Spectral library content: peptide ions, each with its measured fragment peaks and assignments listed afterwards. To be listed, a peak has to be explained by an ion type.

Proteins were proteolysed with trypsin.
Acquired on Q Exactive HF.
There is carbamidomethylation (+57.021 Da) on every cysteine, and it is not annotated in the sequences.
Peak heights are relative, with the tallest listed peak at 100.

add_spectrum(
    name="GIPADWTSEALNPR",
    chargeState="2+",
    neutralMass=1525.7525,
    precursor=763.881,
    Mz=[141.101, 143.117, 157.132, 169.096, 171.112, 175.118, 183.148, 185.128, 211.143, 268.163, 272.170, 284.122, 386.212, 570.332, 678.828, 699.372, 786.407, 887.455, 1073.528, 1188.563, 1259.589],
    h=[17, 11, 12, 30, 19, 30, 5, 12, 10, 10, 19, 47, 5, 13, 100, 5, 25, 52, 19, 22, 5],
    annotation=["int. PA-CO", "a2", "int. AL-CO", "int. PA", "b2", "y1", "int. IP-CO", "int. AL", "int. IP", "b3", "y2", "int. PAD", "y3", "y5", "y12 2+", "y6", "y7", "y8", "y9", "y10", "y11"]
)
ID confidence: confident, 99%

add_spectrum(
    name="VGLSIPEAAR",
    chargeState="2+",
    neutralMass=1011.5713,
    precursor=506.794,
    Mz=[157.096, 173.127, 175.118, 201.122, 240.133, 258.143, 270.179, 317.190, 339.201, 357.210, 543.288, 656.369, 743.400, 913.499],
    h=[2, 6, 17, 6, 2, 1, 2, 2, 21, 2, 100, 10, 33, 11],
    annotation=["b2", "int. LS-CO", "y1", "int. LS", "int. GLS-H2O", "int. GLS", "b3", "y3", "b4-H2O", "b4", "y5", "y6", "y7", "y9"]
)
ID confidence: confident, 99%